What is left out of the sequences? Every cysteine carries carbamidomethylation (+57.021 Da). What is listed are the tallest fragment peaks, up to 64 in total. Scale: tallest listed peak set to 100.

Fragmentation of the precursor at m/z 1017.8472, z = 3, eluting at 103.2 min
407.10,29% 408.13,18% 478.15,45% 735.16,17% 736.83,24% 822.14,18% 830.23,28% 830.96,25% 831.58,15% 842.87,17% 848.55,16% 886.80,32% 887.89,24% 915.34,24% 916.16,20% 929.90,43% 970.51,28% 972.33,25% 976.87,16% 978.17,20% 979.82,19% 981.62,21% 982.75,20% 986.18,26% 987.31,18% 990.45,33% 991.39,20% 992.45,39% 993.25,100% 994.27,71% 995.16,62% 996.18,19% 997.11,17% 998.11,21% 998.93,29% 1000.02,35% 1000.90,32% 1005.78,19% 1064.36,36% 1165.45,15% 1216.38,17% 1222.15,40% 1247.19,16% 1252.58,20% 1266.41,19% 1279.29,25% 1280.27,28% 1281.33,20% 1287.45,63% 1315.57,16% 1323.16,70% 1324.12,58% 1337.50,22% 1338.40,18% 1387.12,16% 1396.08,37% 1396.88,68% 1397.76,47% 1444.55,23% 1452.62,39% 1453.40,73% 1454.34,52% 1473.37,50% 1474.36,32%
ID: FVIDPQTEGM[Oxidation]ILIGEIGGTAEEDAAAFIK
Match confidence: fairly high
Could also be: nothing close
Mods: oxidation on M10
Formula: C136H215N31O46S
Error: +1.3 ppm
Intensity explained: 39%
Bond coverage: 13 of 28
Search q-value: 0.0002
Stretches of unproven order: V2-E15
Labelled peaks:
407.10,29%[y3+] 408.13,18%[unknown] 478.15,45%[y4+] 735.16,17%[y7+] 736.83,24%[unknown] 822.14,18%[unknown] 830.23,28%[b15++] 830.96,25%[unknown] 831.58,15%[unknown] 842.87,17%[unknown] 848.55,16%[unknown] 886.80,32%[b16++] 887.89,24%[unknown] 915.34,24%[b17++] 916.16,20%[unknown] 929.90,43%[unknown] 970.51,28%[unknown] 972.33,25%[unknown] 976.87,16%[unknown] 978.17,20%[unknown] 979.82,19%[unknown] 981.62,21%[unknown] 982.75,20%[unknown] 986.18,26%[unknown] 987.31,18%[unknown] 990.45,33%[unknown] 991.39,20%[unknown] 992.45,39%[unknown] 993.25,100%[y9+] 994.27,71%[y9+ iso1] 995.16,62%[unknown] 996.18,19%[unknown] 997.11,17%[unknown] 998.11,21%[unknown] 998.93,29%[unknown] 1000.02,35%[unknown] 1000.90,32%[unknown] 1005.78,19%[unknown] 1064.36,36%[y10+] 1165.45,15%[y11+] 1216.38,17%[b23++] 1222.15,40%[unknown] 1247.19,16%[unknown] 1252.58,20%[unknown] 1266.41,19%[unknown] 1279.29,25%[y13+] 1280.27,28%[unknown] 1281.33,20%[unknown] 1287.45,63%[b25++] 1315.57,16%[unknown] 1323.16,70%[b26++] 1324.12,58%[unknown] 1337.50,22%[y26-H2O++] 1338.40,18%[unknown] 1387.12,16%[unknown] 1396.08,37%[unknown] 1396.88,68%[b27++] 1397.76,47%[unknown] 1444.55,23%[unknown] 1452.62,39%[y28++] 1453.40,73%[b28++] 1454.34,52%[unknown] 1473.37,50%[unknown] 1474.36,32%[unknown]

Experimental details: enzyme=trypsin. Fragmentation: CID. Fragment masses are of low resolution, good to about 0.5 m/z.